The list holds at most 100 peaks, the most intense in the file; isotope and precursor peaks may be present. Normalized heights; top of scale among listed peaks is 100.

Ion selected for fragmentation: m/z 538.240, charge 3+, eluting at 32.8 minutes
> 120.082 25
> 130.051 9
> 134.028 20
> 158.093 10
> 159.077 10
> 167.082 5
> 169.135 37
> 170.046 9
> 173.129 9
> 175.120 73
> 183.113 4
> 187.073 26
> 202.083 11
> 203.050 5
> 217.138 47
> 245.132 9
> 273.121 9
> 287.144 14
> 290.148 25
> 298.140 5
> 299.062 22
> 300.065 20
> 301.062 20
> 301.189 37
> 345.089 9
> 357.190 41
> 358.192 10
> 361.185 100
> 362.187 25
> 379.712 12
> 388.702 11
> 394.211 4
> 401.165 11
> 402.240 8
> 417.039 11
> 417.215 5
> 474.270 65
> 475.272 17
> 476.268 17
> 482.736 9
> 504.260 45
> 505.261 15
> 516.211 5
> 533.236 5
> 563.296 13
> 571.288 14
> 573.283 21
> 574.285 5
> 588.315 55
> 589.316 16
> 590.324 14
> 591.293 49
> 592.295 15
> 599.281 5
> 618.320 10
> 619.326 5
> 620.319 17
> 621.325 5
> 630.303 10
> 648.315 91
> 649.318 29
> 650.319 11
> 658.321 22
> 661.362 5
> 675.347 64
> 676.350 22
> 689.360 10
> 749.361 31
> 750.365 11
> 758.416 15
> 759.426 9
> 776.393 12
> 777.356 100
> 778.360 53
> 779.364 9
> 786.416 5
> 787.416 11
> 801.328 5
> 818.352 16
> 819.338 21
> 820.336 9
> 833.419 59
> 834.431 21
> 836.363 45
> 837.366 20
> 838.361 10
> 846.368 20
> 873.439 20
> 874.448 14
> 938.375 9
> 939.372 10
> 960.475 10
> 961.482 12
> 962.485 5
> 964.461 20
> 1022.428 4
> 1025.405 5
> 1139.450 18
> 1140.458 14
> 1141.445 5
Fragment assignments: 120.082: imm F, 158.093: y1-NH3, 159.077: int. GE-CO, 175.120: y1, 187.073: int. GE, 273.121: y2-NH3, 287.144: b5-H2O++, 290.148: y2, 357.190: b3, 358.192: b3 13C, 361.185: y3, 362.187: y3 13C, 474.270: y4, 475.272: y4 13C, 476.268: a4, 504.260: b4, 505.261: b4 13C, 563.296: a5, 571.288: y5-H2O, 573.283: b5-H2O, 574.285: b5-H2O 13C, 591.293: b5, 592.295: b5 13C, 620.319: a6, 621.325: a6 13C, 630.303: b6-H2O, 648.315: b6, 649.318: b6 13C, 650.319: b6 13C2, 658.321: y6-H2O, 749.361: a7, 750.365: a7 13C, 777.356: b7, 778.360: b7 13C, 779.364: b7 13C2, 818.352: y7-H2O, 819.338: y7-NH3, 820.336: y7-NH3 13C, 836.363: y7, 837.366: y7 13C, 1022.428: y9, 1139.450: b10, 1140.458: b10 13C
Putative IDs:
1. RAEFSGEC(cam)SN(deam)LADR (good)
2. RAEFSGEC(cam)SNLADR at M+1 (speculative)
The 1 Da shift has two readings: isotope or deamidation.
Mods: carbamidomethylation on C8 and deamidation on N10
Explained intensity: 58%
Organism: Homo sapiens
Precursor neutral mass: 1611.698 Da
Order not fixed by the main ion series: R1-E3, C8-N10

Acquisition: Sample: Homo sapiens. Protein digestion was performed with trypsin. Fragmentation mode: HCD.